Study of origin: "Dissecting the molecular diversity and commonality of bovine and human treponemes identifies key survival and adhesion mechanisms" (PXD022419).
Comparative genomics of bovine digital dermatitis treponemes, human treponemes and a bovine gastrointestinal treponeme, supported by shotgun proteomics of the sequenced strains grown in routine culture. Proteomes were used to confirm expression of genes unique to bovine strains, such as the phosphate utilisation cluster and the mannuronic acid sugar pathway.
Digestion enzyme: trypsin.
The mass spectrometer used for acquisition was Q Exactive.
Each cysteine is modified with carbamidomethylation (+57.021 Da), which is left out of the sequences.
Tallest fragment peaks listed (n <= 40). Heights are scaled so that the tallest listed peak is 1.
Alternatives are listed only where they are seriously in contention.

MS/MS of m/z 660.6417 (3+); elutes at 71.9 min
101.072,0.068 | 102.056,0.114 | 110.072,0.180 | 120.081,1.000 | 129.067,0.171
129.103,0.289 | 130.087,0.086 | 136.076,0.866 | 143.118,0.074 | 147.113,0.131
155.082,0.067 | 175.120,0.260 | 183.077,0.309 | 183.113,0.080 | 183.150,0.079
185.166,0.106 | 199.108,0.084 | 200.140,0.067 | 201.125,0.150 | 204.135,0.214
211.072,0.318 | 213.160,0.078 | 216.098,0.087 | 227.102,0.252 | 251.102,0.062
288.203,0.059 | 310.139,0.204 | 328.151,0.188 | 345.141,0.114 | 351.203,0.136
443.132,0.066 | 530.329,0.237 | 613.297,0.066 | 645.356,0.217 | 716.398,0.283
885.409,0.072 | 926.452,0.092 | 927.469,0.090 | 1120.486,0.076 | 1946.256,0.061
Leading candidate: TNPETFAVDYTQDFFGK
ID confidence: 90%
Modifications: none; Bond coverage: 6 of 16; Protein match: Asparagine--tRNA ligase (asnS, A0AAE6M6Y3); Location: 195-211; Stretches of unproven order: T1-N2, P3-V8, D9-Q12, D13-F14
Ions assigned:
101.072,0.068 imm. Q | 102.056,0.114 imm. E | 110.072,0.180 ? | 120.081,1.000 imm. F | 129.067,0.171 ?
129.103,0.289 y1-H2O | 130.087,0.086 y1-NH3 | 136.076,0.866 imm. Y | 143.118,0.074 ? | 147.113,0.131 y1
155.082,0.067 ? | 175.120,0.260 ? | 183.077,0.309 ? | 183.113,0.080 ? | 183.150,0.079 ?
185.166,0.106 ? | 199.108,0.084 ? | 200.140,0.067 ? | 201.125,0.150 ? | 204.135,0.214 y2
211.072,0.318 ? | 213.160,0.078 ? | 216.098,0.087 b2 | 227.102,0.252 ? | 251.102,0.062 ?
288.203,0.059 ? | 310.139,0.204 PET-H2O internal | 328.151,0.188 PET internal | 345.141,0.114 TQD internal | 351.203,0.136 y3
443.132,0.066 ? | 530.329,0.237 ? | 613.297,0.066 y5 | 645.356,0.217 ? | 716.398,0.283 ?
885.409,0.072 ? | 926.452,0.092 ? | 927.469,0.090 ? | 1120.486,0.076 y9 | 1946.256,0.061 ?